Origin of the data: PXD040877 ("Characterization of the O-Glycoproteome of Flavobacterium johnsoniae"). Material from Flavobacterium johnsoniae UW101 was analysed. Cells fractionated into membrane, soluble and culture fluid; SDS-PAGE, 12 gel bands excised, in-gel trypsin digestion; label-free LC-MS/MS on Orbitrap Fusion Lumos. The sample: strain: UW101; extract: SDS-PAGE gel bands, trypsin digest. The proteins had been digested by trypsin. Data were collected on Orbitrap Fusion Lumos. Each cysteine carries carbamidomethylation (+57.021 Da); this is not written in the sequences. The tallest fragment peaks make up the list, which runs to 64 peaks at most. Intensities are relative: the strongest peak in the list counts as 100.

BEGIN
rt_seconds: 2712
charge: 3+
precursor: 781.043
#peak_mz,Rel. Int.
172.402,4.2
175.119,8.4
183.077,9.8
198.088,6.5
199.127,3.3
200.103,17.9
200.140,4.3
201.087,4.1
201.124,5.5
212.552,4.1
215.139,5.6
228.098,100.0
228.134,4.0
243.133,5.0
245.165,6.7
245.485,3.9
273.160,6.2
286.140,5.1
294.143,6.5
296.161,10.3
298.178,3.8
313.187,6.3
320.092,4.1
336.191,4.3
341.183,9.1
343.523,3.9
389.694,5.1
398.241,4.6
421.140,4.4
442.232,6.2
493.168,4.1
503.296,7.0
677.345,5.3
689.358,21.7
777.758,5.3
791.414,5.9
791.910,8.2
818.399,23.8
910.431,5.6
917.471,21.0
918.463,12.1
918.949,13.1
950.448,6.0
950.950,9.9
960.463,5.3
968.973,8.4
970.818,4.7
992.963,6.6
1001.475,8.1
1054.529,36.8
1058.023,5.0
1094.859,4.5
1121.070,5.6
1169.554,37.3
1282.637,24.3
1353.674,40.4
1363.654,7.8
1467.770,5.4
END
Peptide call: (+26)-SNITGDM(ox)NIAIDHVEGELTNR
Certainty: 0.85
Calculated mass: 2340.1016 Da | Matched intensity: 66% | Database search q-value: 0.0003
Peaks accounted for:
- y1, 175.12
- a2, 200.10
- internal NI-CO, 200.14
- internal IT, 215.14
- b2, 228.10
- internal NI, 228.13
- internal EL, 243.13
- internal VEG, 286.14
- a3, 313.19
- internal GDM(ox), 320.09
- b3, 341.18
- internal TGDM(ox), 421.14
- b4, 442.23
- y4, 503.30
- y12²⁺, 677.35
- y6, 689.36
- y7, 818.40
- y8, 917.47
- y17²⁺, 950.45
- y17²⁺+i, 950.95
- y9, 1054.53
- y10, 1169.55
- y11, 1282.64
- y12, 1353.67